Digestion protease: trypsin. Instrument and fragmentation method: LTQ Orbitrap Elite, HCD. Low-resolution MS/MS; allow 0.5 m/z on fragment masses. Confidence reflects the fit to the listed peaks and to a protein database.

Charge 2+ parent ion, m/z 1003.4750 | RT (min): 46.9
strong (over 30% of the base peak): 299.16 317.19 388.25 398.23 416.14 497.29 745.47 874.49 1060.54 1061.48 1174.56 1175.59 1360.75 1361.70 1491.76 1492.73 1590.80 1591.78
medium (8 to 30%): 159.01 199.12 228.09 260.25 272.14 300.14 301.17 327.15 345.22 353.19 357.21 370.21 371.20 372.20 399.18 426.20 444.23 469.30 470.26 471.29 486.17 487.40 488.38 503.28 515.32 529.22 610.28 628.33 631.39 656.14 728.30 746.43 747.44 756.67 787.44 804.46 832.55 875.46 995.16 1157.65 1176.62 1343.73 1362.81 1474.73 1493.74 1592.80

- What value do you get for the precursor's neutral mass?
  Using (m/z − 1.00728) × 2, the mass is 2004.935 Da.

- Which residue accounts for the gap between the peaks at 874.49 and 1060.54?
  Spacing 186.05 -> tryptophan (W), residue mass 186.08.

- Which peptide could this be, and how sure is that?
  ASGTVVMWNWENQDQLK
Assignment confidence: 0.99

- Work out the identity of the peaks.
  {"260.25": "y2", "388.25": "y3", "503.28": "y4", "631.39": "y5", "745.47": "y6", "874.49": "y7", "1060.54": "y8", "1174.56": "y9", "1360.75": "y10", "1491.76": "y11", "1590.80": "y12", "317.19": "b4", "416.14": "b5", "515.32": "b6", "832.55": "b8", "370.21": "y3-H2O", "728.30": "y6-NH3", "1157.65": "y9-NH3", "1343.73": "y10-NH3", "1474.73": "y11-NH3", "199.12": "b3-NH3", "299.16": "b4-H2O", "398.23": "b5-H2O", "497.29": "b6-H2O", "628.33": "b7-H2O", "487.40": "a6", "804.46": "a8", "875.46": "y7 M+1", "1175.59": "y9 M+1", "1361.70": "y10 M+1", "1492.73": "y11 M+1", "1591.78": "y12 M+1"}

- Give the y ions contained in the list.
  y2, y3, y4, y5, y6, y7, y8, y9, y10, y11 and y12.

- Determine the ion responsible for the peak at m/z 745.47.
  That peak, m/z 745.47, is y6: the last 6 residues (NQDQLK), charge 1+.

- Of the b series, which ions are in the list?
  b4, b5, b6 and b8.

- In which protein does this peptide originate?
  Extracellular solute-binding protein family 1 (Ccel_2112, B8I424, Ruminiclostridium cellulolyticum), residues 59 to 75.